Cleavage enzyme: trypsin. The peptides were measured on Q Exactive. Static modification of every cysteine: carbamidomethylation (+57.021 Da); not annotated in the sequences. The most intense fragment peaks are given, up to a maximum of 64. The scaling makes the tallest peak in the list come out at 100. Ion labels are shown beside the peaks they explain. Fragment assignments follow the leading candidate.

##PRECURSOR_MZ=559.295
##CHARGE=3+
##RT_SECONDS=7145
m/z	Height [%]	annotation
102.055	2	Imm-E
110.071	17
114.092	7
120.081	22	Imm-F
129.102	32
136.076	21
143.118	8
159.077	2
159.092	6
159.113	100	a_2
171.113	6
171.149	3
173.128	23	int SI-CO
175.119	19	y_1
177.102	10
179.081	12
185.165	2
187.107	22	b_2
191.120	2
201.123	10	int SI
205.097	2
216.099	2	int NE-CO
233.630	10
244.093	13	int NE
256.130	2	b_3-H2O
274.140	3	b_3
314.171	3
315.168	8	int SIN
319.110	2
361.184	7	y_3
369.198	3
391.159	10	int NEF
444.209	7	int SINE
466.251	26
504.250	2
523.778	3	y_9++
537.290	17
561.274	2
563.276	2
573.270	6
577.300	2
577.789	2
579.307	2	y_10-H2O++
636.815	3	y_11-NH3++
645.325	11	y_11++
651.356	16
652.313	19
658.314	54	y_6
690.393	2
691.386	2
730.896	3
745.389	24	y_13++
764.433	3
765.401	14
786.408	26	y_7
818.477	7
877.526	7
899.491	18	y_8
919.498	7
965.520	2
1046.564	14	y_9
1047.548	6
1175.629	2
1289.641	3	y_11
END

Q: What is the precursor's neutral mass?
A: That works out to 1674.863 Da: (m/z − 1.00728) × 3.

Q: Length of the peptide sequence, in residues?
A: 15 amino acid residues.

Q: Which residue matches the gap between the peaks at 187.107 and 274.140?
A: They sit 87.033 apart, and that matches serine (S) (residue mass 87.032).

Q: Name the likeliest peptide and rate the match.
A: {"SVSINEFLKPAEGER": "confident"}

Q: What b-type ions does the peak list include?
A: b2 and b3.

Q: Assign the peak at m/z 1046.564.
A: At m/z 1046.564: y_9, corresponding to the last 9 residues (FLKPAEGER), charge 1+.

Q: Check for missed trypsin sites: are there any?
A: None were missed.